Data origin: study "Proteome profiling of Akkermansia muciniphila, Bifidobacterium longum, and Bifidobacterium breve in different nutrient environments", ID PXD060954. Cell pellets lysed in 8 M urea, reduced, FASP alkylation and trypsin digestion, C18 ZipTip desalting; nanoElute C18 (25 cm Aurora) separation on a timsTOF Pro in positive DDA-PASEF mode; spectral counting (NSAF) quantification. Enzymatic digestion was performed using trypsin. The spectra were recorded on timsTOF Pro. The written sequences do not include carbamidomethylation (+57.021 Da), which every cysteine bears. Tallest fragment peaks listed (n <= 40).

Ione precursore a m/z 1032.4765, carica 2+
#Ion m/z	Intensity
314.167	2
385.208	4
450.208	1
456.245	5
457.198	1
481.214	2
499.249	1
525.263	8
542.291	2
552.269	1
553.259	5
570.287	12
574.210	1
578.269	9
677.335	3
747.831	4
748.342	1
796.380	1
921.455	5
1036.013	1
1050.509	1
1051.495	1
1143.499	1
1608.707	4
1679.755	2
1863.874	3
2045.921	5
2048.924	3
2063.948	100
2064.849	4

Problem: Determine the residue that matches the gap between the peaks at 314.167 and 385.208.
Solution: A difference of 71.041 is observed; it matches alanine (A), residue mass 71.037.

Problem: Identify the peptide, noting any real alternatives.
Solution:
1. AELAANPEW[+31.9898]EPFVQM[+15.9949]QR (confidence 90%)

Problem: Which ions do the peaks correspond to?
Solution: precursor at 2063.948; b6 at 570.287; y4 at 578.269; y7 at 921.455; b5 at 456.245; b6-NH3 at 553.259; b4 at 385.208; y12 at 1608.707; y11^2 at 747.831; y15 at 1863.874; y5 at 677.335; a6 at 542.291; y13 at 1679.755; b3 at 314.167; b10 at 1143.499; y3 at 450.208; b6-H2O at 552.269; b8 at 796.380; int. PEW[+31.9898]E at 574.210; y8 at 1050.509

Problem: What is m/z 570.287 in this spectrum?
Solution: Peak at m/z 570.287, assigned b6: the first 6 residues (AELAAN), charge 1+.